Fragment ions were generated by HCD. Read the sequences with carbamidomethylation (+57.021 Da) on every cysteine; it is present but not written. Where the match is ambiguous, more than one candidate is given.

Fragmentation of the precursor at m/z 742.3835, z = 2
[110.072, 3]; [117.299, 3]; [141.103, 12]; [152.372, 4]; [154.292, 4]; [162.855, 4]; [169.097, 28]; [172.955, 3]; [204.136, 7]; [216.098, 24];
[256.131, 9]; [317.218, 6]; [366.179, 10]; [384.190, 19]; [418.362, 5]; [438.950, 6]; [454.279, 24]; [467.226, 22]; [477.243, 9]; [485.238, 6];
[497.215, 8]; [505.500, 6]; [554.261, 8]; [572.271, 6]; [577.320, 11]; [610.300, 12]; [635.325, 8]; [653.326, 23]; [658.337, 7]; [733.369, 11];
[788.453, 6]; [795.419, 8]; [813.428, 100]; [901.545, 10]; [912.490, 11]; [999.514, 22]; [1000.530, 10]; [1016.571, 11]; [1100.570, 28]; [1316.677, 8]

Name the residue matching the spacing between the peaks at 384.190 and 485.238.
The separation is 101.048, consistent with threonine (T) at residue mass 101.048.

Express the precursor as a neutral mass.
It comes to 1482.752 Da, via (m/z − 1.00728) × 2.

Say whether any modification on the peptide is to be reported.
No, there is none to report.

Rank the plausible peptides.
PASQTSVPFDHLGK
Certainty: almost certain

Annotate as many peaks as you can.
110.072 -> imm H, 141.103 -> a2, 169.097 -> b2, 204.136 -> y2, 216.098 -> int(SQ), 256.131 -> b3, 317.218 -> y3, 366.179 -> b4-H2O, 384.190 -> b4, 454.279 -> y4, 467.226 -> b5-H2O, 485.238 -> b5, 497.215 -> int(PFDH), 554.261 -> b6-H2O, 572.271 -> b6, 610.300 -> int(PFDHL), 653.326 -> b7-H2O, 658.337 -> y12++, 733.369 -> parent-H2O++, 795.419 -> y7-H2O, 813.428 -> y7, 912.490 -> y8, 999.514 -> y9, 1100.570 -> y10

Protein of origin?
Casein kinase I isoform epsilon (CSNK1E, P49674), residues 403 to 416.

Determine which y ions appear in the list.
y2, y3, y4, y7, y8, y9, y10 and y12.

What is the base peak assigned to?
m/z 813.428: y7, the last 7 residues (PFDHLGK), charge 1+.

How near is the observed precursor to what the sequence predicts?
The calculated m/z comes out at 742.3806, for an error of +3.9 ppm.